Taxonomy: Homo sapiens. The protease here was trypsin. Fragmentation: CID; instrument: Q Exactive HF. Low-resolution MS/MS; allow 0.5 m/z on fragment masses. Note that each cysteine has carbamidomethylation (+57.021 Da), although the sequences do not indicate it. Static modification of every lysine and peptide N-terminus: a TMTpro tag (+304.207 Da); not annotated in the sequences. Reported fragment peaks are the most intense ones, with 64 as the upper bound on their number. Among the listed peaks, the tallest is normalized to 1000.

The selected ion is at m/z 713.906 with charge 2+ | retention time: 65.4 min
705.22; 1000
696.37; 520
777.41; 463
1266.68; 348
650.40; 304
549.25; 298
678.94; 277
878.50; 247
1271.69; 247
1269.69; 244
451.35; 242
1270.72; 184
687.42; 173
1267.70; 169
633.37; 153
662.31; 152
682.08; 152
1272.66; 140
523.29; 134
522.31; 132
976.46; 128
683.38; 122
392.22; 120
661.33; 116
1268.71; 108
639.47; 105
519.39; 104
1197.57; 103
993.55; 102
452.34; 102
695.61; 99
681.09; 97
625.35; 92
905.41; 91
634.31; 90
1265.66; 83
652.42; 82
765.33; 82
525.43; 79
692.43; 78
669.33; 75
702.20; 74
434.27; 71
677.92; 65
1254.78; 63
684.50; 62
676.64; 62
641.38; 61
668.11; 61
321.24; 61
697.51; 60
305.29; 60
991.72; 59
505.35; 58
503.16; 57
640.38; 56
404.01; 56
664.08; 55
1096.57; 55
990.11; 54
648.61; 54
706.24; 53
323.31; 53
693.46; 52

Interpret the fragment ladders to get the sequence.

From precursor m/z 713.906 and charge 2+, the neutral mass comes to 1425.797 Da.

The y ladder begins at 19.018 (water plus a proton) and is read from the C-terminus:
y1 451.35: +432.33 = K(+304.21)
y2 522.31: +70.96 = A
y3 650.40: +128.09 = Q
y4 765.33: +114.93 = D
y5 878.50: +113.17 = L/I
y6 993.55: +115.05 = D
MH+ exceeds the last y ion by 433.25, corresponding to E with the terminal +304.21

b ladder, starting at 1.007 for a proton, read from the N-terminus:
b2 549.25: +548.24 = a gap that may be D + E, or F + P, or L/I + M, or M(+15.99) + P, after taking off the terminal +304.21 (this step gives no order)
b3 662.31: +113.06 = L/I
b4 777.41: +115.10 = D
b5 905.41: +128.00 = Q
b6 976.46: +71.05 = A
MH+ less water exceeds the last b ion by 432.33, corresponding to K(+304.21)

Peptide: EDLDQAK | calculated mass: 1425.796 Da. The mass differences alone cannot distinguish L from I.

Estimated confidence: confident, 99%
Fragment annotation: y1 (451.35), y2 (522.31), y3 (650.40), y4 (765.33), y5 (878.50), y6 (993.55), b2 (549.25), b3 (662.31), b4 (777.41), b5 (905.41), b6 (976.46), y2-NH3 (505.35), y3-NH3 (633.37), prec-H2O(2+) (705.22), y1 isotope (452.34)